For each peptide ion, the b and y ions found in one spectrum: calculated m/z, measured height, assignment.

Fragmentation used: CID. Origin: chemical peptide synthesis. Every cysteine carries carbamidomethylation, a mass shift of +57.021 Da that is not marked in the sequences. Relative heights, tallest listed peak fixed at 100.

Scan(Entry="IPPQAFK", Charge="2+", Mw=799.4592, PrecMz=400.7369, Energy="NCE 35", peaks=[(147.113, 1, "y1"), (211.144, 29, "b2"), (294.181, 1, "y2"), (295.668, 7, "y5(2+)"), (308.197, 1, "b3"), (344.195, 99, "y6(2+)"), (365.218, 1, "y3"), (436.255, 1, "b4"), (493.277, 1, "y4"), (507.293, 3, "b5"), (590.330, 100, "y5"), (654.361, 2, "b6"), (687.382, 18, "y6")])

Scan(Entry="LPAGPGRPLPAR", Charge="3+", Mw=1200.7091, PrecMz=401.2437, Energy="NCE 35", peaks=[(172.108, 1, "y3(2+)"), (175.119, 1, "y1"), (211.144, 12, "b2"), (246.156, 1, "y2"), (277.176, 1, "y5(2+)"), (282.181, 3, "b3"), (325.193, 3, "b7(2+)"), (339.203, 3, "b4"), (343.209, 2, "y3"), (355.227, 1, "y6(2+)"), (373.719, 1, "b8(2+)"), (430.261, 4, "b9(2+)"), (432.264, 18, "y8(2+)"), (436.255, 1, "b5"), (456.293, 1, "y4"), (460.775, 23, "y9(2+)"), (478.787, 1, "b10(2+)"), (493.277, 1, "b6"), (496.293, 100, "y10(2+)"), (514.306, 1, "b11(2+)"), (544.820, 55, "y11(2+)"), (553.346, 4, "y5"), (649.378, 1, "b7"), (709.447, 1, "y6"), (746.431, 1, "b8"), (766.468, 1, "y7"), (859.515, 1, "b9"), (956.568, 1, "b10")])

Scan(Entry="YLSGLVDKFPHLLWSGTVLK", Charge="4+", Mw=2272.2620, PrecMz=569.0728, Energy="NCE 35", peaks=[(180.136, 1, "y3(2+)"), (259.171, 2, "y5(2+)"), (260.197, 5, "y2"), (277.155, 100, "b2"), (302.687, 1, "y6(2+)"), (359.265, 5, "y3"), (364.187, 5, "b3"), (385.229, 1, "y10(3+)"), (395.727, 8, "y7(2+)"), (417.580, 1, "y11(3+)"), (421.208, 2, "b4"), (452.269, 11, "y8(2+)"), (460.313, 6, "y4"), (466.603, 1, "y12(3+)"), (495.282, 47, "b13(3+)"), (509.301, 31, "y13(3+)"), (512.279, 3, "b9(2+)"), (517.334, 29, "y5"), (534.292, 17, "b5"), (557.308, 15, "b14(3+)"), (560.805, 70, "b10(2+)"), (577.340, 8, "y10(2+)"), (580.666, 7, "y15(3+)"), (586.319, 8, "b15(3+)"), (604.366, 93, "y6"), (605.326, 31, "b16(3+)"), (618.361, 11, "y16(3+)"), (625.866, 16, "y11(2+)"), (633.361, 6, "b6"), (637.368, 30, "y17(3+)"), (639.009, 4, "b17(3+)"), (672.031, 6, "b18(3+)"), (685.877, 10, "b12(2+)"), (699.401, 30, "y12(2+)"), (709.726, 4, "b19(3+)"), (742.419, 17, "b13(2+)"), (748.388, 7, "b7"), (763.448, 25, "y13(2+)"), (790.446, 97, "y7"), (820.962, 35, "y14(2+)"), (835.459, 9, "b14(2+)"), (870.496, 23, "y15(2+)"), (876.483, 3, "b8"), (878.975, 1, "b15(2+)"), (903.530, 44, "y8"), (907.485, 3, "b16(2+)"), (927.038, 9, "y16(2+)"), (999.065, 4, "y18(2+)"), (1016.614, 10, "y9"), (1023.551, 1, "b9"), (1055.607, 1, "y19(2+)"), (1120.604, 1, "b10"), (1153.673, 1, "y10"), (1250.726, 1, "y11"), (1257.663, 1, "b11"), (1397.794, 1, "y12")])

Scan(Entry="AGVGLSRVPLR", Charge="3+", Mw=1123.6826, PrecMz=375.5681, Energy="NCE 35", peaks=[(129.066, 5, "b2"), (175.119, 1, "y1"), (193.132, 2, "y3(2+)"), (228.134, 10, "b3"), (242.666, 3, "y4(2+)"), (285.156, 3, "b4"), (288.203, 1, "y2"), (321.190, 7, "b7(2+)"), (364.232, 14, "y6(2+)"), (370.724, 1, "b8(2+)"), (385.256, 20, "y3"), (398.240, 2, "b5"), (419.251, 1, "b9(2+)"), (420.774, 15, "y7(2+)"), (449.285, 100, "y8(2+)"), (475.793, 1, "b10(2+)"), (484.324, 6, "y4"), (485.272, 3, "b6"), (498.819, 46, "y9(2+)"), (527.330, 30, "y10(2+)"), (640.425, 1, "y5"), (641.373, 3, "b7"), (740.441, 1, "b8"), (840.541, 1, "y7")])

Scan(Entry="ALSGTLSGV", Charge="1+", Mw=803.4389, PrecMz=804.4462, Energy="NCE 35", peaks=[(262.140, 5, "y3"), (272.160, 5, "b3"), (329.182, 5, "b4"), (375.224, 15, "y4"), (430.230, 39, "b5"), (476.271, 11, "y5"), (533.293, 21, "y6"), (543.314, 87, "b6"), (620.325, 60, "y7"), (630.346, 100, "b7"), (687.367, 86, "b8"), (733.409, 8, "y8")])

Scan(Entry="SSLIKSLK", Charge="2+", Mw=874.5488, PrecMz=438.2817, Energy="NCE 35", peaks=[(147.113, 22, "y1"), (175.071, 16, "b2"), (238.166, 1, "y4(2+)"), (260.197, 5, "y2"), (288.155, 23, "b3"), (294.708, 1, "y5(2+)"), (347.229, 36, "y3"), (365.229, 1, "b7(2+)"), (401.239, 14, "b4"), (475.324, 64, "y4"), (529.334, 3, "b5"), (588.408, 100, "y5"), (616.366, 6, "b6"), (701.492, 65, "y6"), (729.451, 18, "b7"), (788.524, 4, "y7")])

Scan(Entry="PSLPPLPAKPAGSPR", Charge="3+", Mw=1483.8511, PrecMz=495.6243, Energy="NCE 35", peaks=[(175.119, 1, "y1"), (180.106, 1, "y3(2+)"), (185.092, 8, "b2"), (244.135, 1, "y5(2+)"), (272.172, 1, "y2"), (292.661, 7, "y6(2+)"), (298.176, 11, "b3"), (356.709, 2, "y7(2+)"), (359.204, 1, "y3"), (395.229, 3, "b4"), (416.225, 3, "y4"), (440.754, 11, "y9(2+)"), (451.279, 1, "b9(2+)"), (487.262, 5, "y5"), (535.324, 1, "b11(2+)"), (545.822, 13, "y11(2+)"), (563.835, 1, "b12(2+)"), (584.315, 29, "y6"), (594.348, 100, "y12(2+)"), (605.366, 13, "b6"), (607.351, 1, "b13(2+)"), (650.890, 46, "y13(2+)"), (655.877, 1, "b14(2+)"), (694.406, 27, "y14(2+)"), (702.419, 1, "b7"), (712.410, 1, "y7"), (773.456, 7, "b8"), (783.447, 1, "y8"), (880.500, 2, "y9"), (901.551, 2, "b9"), (993.584, 1, "y10"), (998.603, 1, "b10"), (1090.637, 1, "y11"), (1187.690, 1, "y12")])

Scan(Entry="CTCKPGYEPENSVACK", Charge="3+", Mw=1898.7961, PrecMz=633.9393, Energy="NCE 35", peaks=[(239.128, 1, "y4(2+)"), (262.086, 5, "b2"), (307.143, 3, "y2"), (324.136, 1, "b5(2+)"), (339.666, 1, "y6(2+)"), (352.646, 1, "b6(2+)"), (378.181, 8, "y3"), (404.187, 2, "y7(2+)"), (422.116, 4, "b3"), (434.178, 5, "b7(2+)"), (452.713, 100, "y8(2+)"), (477.249, 5, "y4"), (498.699, 39, "b8(2+)"), (517.235, 3, "y9(2+)"), (547.226, 6, "b9(2+)"), (550.211, 3, "b4"), (564.281, 6, "y5"), (598.766, 4, "y10(2+)"), (611.747, 11, "b10(2+)"), (647.264, 1, "b5"), (668.768, 2, "b11(2+)"), (675.803, 13, "y12(2+)"), (678.324, 16, "y6"), (704.285, 2, "b6"), (712.284, 3, "b12(2+)"), (739.851, 7, "y13(2+)"), (761.819, 2, "b13(2+)"), (797.337, 2, "b14(2+)"), (807.367, 7, "y7"), (819.866, 38, "y14(2+)"), (867.349, 6, "b7"), (870.390, 4, "y15(2+)"), (904.419, 55, "y8"), (996.391, 32, "b8"), (1033.462, 3, "y9"), (1196.525, 1, "y10"), (1222.487, 1, "b10"), (1253.547, 1, "y11"), (1336.530, 1, "b11"), (1350.599, 1, "y12")])

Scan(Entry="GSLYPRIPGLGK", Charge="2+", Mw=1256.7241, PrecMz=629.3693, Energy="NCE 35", peaks=[(204.134, 7, "y2"), (258.145, 7, "b3"), (317.218, 2, "y3"), (370.742, 1, "y7(2+)"), (374.240, 2, "y4"), (394.227, 1, "b7(2+)"), (419.269, 19, "y8(2+)"), (421.208, 3, "b4"), (471.264, 31, "b9(2+)"), (471.293, 31, "y5"), (500.801, 32, "y9(2+)"), (518.261, 1, "b5"), (527.806, 1, "b10(2+)"), (556.317, 2, "b11(2+)"), (557.343, 15, "y10(2+)"), (584.377, 3, "y6"), (600.859, 7, "y11(2+)"), (674.362, 7, "b6"), (740.478, 3, "y7"), (787.446, 29, "b7"), (837.531, 100, "y8"), (884.499, 1, "b8"), (941.520, 4, "b9"), (1000.594, 14, "y9"), (1054.604, 23, "b10"), (1111.626, 12, "b11"), (1113.678, 2, "y10")])

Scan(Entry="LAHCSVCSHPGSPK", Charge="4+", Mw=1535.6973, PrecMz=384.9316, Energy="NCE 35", peaks=[(122.586, 1, "y2(2+)"), (147.113, 1, "y1"), (161.597, 1, "b3(2+)"), (166.102, 1, "y3(2+)"), (185.128, 1, "b2"), (194.613, 1, "y4(2+)"), (208.115, 1, "y6(3+)"), (237.126, 1, "y7(3+)"), (241.613, 1, "b4(2+)"), (243.140, 14, "y5(2+)"), (244.166, 2, "y2"), (285.129, 2, "b5(2+)"), (290.469, 4, "y8(3+)"), (311.669, 12, "y6(2+)"), (322.187, 5, "b3"), (323.492, 1, "y9(3+)"), (331.198, 1, "y3"), (334.663, 4, "b6(2+)"), (351.485, 5, "b9(3+)"), (352.503, 1, "y10(3+)"), (355.185, 4, "y7(2+)"), (388.219, 1, "y4"), (402.843, 1, "b11(3+)"), (414.678, 1, "b7(2+)"), (431.854, 1, "b12(3+)"), (435.200, 59, "y8(2+)"), (451.533, 18, "y12(3+)"), (458.194, 3, "b8(2+)"), (464.205, 1, "b13(3+)"), (475.212, 100, "y13(3+)"), (482.218, 1, "b4"), (484.735, 5, "y9(2+)"), (485.272, 11, "y5"), (526.724, 7, "b9(2+)"), (528.251, 4, "y10(2+)"), (569.250, 3, "b5"), (575.250, 1, "b10(2+)"), (608.266, 6, "y11(2+)"), (622.331, 1, "y6"), (647.277, 2, "b12(2+)"), (668.318, 1, "b6"), (676.795, 1, "y12(2+)"), (709.363, 1, "y7"), (828.349, 1, "b7"), (869.393, 1, "y8"), (915.381, 1, "b8"), (968.462, 1, "y9")])

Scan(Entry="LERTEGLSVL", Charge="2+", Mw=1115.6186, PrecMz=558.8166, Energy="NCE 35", peaks=[(231.170, 11, "y2"), (243.134, 3, "b2"), (315.166, 1, "b5(2+)"), (318.202, 13, "y3"), (343.677, 1, "b6(2+)"), (399.235, 5, "b3"), (400.219, 3, "b7(2+)"), (431.286, 1, "y4"), (443.735, 15, "b8(2+)"), (488.308, 3, "y5"), (493.269, 100, "b9(2+)"), (500.283, 3, "b4"), (502.275, 2, "y9(2+)"), (617.350, 2, "y6"), (629.325, 10, "b5"), (686.347, 5, "b6"), (718.398, 2, "y7"), (799.431, 58, "b7"), (874.499, 5, "y8"), (886.463, 32, "b8"), (985.531, 18, "b9"), (1003.542, 1, "y9")])

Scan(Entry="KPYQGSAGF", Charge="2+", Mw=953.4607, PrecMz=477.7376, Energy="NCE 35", peaks=[(166.086, 53, "y1"), (223.108, 62, "y2"), (226.155, 41, "b2"), (259.142, 1, "b4(2+)"), (294.145, 14, "y3"), (331.169, 1, "b6(2+)"), (366.687, 1, "b7(2+)"), (381.177, 6, "y4"), (389.218, 18, "b3"), (395.198, 11, "b8(2+)"), (438.198, 24, "y5"), (517.277, 28, "b4"), (566.257, 13, "y6"), (574.298, 11, "b5"), (661.330, 32, "b6"), (729.320, 47, "y7"), (732.367, 100, "b7"), (789.389, 94, "b8"), (826.373, 2, "y8")])

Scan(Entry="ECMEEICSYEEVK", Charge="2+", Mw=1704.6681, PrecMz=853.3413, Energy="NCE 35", peaks=[(246.181, 1, "y2"), (290.081, 2, "b2"), (375.224, 6, "y3"), (421.121, 3, "b3"), (504.266, 14, "y4"), (514.242, 1, "y8(2+)"), (550.164, 2, "b4"), (578.763, 1, "y9(2+)"), (643.284, 4, "y10(2+)"), (667.330, 14, "y5"), (679.206, 7, "b5"), (708.805, 7, "y11(2+)"), (754.362, 33, "y6"), (788.820, 3, "y12(2+)"), (792.290, 18, "b6"), (914.392, 100, "y7"), (952.321, 8, "b7"), (1027.476, 43, "y8"), (1039.353, 3, "b8"), (1156.519, 32, "y9"), (1202.416, 6, "b9"), (1285.562, 16, "y10"), (1331.459, 3, "b10"), (1416.602, 13, "y11"), (1460.501, 3, "b11"), (1559.570, 7, "b12")])

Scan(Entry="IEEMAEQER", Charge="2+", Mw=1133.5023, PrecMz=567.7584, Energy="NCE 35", peaks=[(175.119, 4, "y1"), (243.134, 35, "b2"), (281.135, 1, "y4(2+)"), (304.162, 11, "y2"), (316.654, 1, "y5(2+)"), (372.177, 22, "b3"), (382.174, 1, "y6(2+)"), (432.220, 20, "y3"), (446.695, 7, "y7(2+)"), (503.217, 16, "b4"), (561.263, 29, "y4"), (574.254, 2, "b5"), (632.300, 41, "y5"), (703.297, 8, "b6"), (763.340, 36, "y6"), (831.355, 5, "b7"), (892.383, 100, "y7"), (960.398, 7, "b8"), (1021.425, 6, "y8")])